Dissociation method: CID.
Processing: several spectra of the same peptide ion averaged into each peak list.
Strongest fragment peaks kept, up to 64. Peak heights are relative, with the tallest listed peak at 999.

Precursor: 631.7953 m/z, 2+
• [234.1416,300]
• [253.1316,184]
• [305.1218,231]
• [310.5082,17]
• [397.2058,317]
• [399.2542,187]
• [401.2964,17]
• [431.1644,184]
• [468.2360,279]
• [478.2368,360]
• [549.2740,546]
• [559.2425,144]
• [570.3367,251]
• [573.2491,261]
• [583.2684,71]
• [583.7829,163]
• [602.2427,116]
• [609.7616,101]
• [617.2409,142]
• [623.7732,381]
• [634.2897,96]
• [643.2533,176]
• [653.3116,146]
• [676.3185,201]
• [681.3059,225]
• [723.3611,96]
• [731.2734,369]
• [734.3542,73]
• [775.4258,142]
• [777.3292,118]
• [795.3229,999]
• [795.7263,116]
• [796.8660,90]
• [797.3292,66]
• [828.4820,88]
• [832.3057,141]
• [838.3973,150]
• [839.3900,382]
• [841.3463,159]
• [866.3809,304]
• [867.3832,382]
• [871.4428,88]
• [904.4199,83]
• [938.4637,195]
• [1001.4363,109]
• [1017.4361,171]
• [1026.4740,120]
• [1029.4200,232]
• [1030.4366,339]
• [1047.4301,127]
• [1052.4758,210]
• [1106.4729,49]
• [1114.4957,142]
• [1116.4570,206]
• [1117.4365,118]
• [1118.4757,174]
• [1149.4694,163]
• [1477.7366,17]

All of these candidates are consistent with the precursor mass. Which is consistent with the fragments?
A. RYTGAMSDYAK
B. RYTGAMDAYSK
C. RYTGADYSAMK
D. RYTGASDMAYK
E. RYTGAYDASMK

Answer: B
Count of matched b and y ions: 5 for A, 11 for B, 4 for C, 4 for D and 4 for E.

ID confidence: near certain
Fragment matches:
234.1416,y2
397.2058,y3
468.2360,y4
583.2684,y5
1106.4729,y10
478.2368,b4
549.2740,b5
795.3229,b7
866.3809,b8
1029.4200,b9
1116.4570,b10
777.3292,b7-H2O
1001.4363,a9